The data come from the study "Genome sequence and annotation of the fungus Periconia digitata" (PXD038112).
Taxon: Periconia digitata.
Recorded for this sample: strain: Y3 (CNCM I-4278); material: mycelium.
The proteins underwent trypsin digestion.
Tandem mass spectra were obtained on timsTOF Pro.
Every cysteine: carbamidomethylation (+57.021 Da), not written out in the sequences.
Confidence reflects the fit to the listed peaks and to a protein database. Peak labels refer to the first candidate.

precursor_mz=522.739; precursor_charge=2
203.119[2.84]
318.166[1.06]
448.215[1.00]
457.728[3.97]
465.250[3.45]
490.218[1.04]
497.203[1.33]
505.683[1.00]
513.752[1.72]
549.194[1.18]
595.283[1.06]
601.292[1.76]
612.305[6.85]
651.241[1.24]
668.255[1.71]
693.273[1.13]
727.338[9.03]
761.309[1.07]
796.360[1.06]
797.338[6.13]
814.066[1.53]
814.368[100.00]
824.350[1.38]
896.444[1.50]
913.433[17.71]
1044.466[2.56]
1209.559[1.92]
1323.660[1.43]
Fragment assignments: 465.25 -> y4 | 612.31 -> y5 | 727.34 -> y6 | 814.37 -> y7 | 913.43 -> y8 | 448.22 -> y4-17 | 595.28 -> y5-17 | 796.36 -> y7-18 | 797.34 -> y7-17 | 203.12 -> a2 | 497.20 -> internal SDFF
Putative peptide: MVSDFFNGK 0.99
Modified residues: none
Elemental formula: C47H69N11O14S
Theoretical neutral mass: 1043.4746 Da
Cleavages seen: 5 of 8
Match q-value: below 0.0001
From protein: Heat shock protein 70 (PDIGIT_LOCUS3499, A0A9W4XRU6)
Location: 347-355
Residues the ladder does not order: F6-K9